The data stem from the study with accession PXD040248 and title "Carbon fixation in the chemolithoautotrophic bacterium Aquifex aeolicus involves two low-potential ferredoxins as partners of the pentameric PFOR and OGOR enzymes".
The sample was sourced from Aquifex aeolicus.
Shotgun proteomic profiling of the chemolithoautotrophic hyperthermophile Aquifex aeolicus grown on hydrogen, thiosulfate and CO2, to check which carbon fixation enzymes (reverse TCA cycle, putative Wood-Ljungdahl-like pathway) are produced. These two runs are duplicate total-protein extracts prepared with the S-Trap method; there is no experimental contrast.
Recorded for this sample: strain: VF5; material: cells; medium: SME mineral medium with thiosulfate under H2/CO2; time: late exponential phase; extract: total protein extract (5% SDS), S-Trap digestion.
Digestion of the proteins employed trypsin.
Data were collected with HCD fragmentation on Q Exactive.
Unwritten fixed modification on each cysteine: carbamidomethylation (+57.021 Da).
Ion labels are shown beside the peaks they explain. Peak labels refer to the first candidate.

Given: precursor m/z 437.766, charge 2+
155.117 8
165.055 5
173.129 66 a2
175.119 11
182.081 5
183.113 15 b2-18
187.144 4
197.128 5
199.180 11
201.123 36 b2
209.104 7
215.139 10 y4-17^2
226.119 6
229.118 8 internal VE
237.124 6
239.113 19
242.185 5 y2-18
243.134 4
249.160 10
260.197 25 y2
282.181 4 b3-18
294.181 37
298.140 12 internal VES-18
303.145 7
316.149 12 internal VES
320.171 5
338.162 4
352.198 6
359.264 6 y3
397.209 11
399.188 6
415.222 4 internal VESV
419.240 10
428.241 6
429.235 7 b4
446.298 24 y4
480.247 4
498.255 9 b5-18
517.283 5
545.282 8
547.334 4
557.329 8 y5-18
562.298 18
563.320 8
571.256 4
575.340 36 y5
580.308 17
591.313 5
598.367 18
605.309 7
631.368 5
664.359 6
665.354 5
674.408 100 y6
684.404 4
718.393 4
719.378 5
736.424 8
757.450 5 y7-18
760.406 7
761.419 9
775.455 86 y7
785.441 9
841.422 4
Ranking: {"VTVESVLK": "very high, 99%"}
Chemical formula: C39H71N9O13
Monoisotopic mass: 873.5171 Da
Intensity explained: 57%
Bonds covered: 6 of 7
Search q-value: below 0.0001
Organism: Aquifex aeolicus
Precursor neutral mass: 873.517 Da